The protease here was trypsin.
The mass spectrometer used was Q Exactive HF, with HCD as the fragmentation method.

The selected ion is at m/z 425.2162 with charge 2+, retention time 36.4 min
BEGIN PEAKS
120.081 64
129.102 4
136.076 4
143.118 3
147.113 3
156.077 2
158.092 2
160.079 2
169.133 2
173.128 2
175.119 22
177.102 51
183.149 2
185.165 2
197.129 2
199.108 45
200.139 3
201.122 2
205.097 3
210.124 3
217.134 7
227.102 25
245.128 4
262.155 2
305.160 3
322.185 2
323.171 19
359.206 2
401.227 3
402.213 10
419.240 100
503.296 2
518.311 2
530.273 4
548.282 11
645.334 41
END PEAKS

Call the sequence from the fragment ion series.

At charge 2+, a precursor m/z of 425.2162 gives a neutral mass of 848.418 Da.

y ladder from the C-terminus, baseline water + proton = 19.018:
y1 175.119: +156.101 = R
y2 322.185: +147.066 = F
y3 419.240: +97.055 = P
y4 548.282: +129.042 = E
y5 645.334: +97.052 = P
From the final y ion to the full peptide (MH+): 204.09 = tentatively F + G, order unknown

Together the steps give <204.09>PEPFR, with each open stretch written as its mass.

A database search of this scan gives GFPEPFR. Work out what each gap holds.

GF accounts for the 204.09 gap (calc. 204.090).
Its calculated mass is 848.418 Da, and the precursor gives 848.418.

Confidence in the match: firm, 99%
Assignments:
419.240: y3
120.081: Imm-F
177.102: a2
199.108: PE-CO internal
645.334: y5
227.102: PE internal
175.119: y1
323.171: y5²⁺
548.282: y4
402.213: y3-NH3
217.134: FP-CO internal
245.128: FP internal
530.273: y4-H2O
205.097: b2
401.227: y3-H2O
305.160: y2-NH3
158.092: y1-NH3
322.185: y2